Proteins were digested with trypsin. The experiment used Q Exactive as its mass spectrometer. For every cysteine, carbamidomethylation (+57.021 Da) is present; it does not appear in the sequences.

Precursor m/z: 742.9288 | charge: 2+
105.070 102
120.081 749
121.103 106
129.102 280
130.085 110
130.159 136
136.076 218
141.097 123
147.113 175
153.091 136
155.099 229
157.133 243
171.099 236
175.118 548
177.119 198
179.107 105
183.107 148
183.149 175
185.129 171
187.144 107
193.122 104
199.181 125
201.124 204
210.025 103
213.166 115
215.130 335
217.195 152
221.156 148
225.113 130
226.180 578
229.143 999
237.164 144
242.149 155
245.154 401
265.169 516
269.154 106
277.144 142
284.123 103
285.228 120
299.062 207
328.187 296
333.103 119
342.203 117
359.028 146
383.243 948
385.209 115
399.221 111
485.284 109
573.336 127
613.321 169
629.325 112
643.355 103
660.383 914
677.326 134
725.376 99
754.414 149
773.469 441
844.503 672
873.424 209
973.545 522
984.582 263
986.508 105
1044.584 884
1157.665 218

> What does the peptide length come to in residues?
A total of 13 residues.

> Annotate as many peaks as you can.
175.12 [y1 +R] | 660.38 [y5] | 773.47 [y6 +L] | 844.50 [y7 +A] | 973.55 [y8 +E] | 1044.58 [y9 +A] | 1157.67 [y10 +L] | 328.19 [b3 +VDI] | 643.36 [y5-NH3] | 342.20 [internal DIL] | 385.21 [internal LAEA] | 120.08 [F immonium]

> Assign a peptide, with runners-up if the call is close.
VDILAEALPFIQR
Probability correct: 99%

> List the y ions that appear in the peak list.
y1, y5, y6, y7, y8, y9 and y10.

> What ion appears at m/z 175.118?
The signal at m/z 175.118 is annotated y1: the last residue (R), charge 1+.

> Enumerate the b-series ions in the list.
b3.